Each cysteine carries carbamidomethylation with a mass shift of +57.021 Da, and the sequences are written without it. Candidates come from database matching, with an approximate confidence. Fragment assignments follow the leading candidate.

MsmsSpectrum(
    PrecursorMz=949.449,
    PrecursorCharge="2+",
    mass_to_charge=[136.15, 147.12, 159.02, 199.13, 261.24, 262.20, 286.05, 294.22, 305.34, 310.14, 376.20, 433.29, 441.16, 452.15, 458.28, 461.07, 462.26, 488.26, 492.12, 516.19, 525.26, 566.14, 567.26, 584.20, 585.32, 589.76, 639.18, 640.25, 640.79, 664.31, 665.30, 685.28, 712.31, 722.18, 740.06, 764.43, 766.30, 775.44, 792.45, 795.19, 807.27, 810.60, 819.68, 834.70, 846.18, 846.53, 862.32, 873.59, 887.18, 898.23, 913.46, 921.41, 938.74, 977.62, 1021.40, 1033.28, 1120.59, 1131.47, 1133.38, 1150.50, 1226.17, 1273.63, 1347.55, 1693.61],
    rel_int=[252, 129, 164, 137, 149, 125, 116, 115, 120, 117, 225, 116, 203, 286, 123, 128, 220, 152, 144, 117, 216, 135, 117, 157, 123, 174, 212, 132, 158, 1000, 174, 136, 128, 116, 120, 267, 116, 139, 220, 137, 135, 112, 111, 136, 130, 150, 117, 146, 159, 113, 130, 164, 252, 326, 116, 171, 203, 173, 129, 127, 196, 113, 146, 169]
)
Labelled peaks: 147.12 = y1 +K; 452.15 = y4 +FTG; 567.26 = y5 +D; 664.31 = y6 +P; 792.45 = y7 +K; 921.41 = y8 +E; 977.62 = b8; 775.44 = y7-17; 584.20 = b5-18; 199.13 = a2; 665.30 = y6 13C
Peptide: EPLFDM[Oxidation]DIEKPDFTGK
Confidence: 90%
Other possibilities: none in contention
Mods: oxidation on M6; Calculated monoisotopic mass: 1896.8815 Da; Matched intensity: 26%; Bonds covered: 6 of 15; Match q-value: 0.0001; Protein match: Flavodoxin (Tery_2559, Q111R5); Position in protein: 70-85; Order not shown by the fragments: E1-I8, F13-G15

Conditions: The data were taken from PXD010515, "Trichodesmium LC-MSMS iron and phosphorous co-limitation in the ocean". Organism of origin: Trichodesmium erythraeum IMS101. Conditions of this sample: strain: IMS101. Proteins were subjected to digestion with trypsin. Data acquired on Orbitrap Fusion. Fragment masses are of low resolution, good to about 0.5 m/z.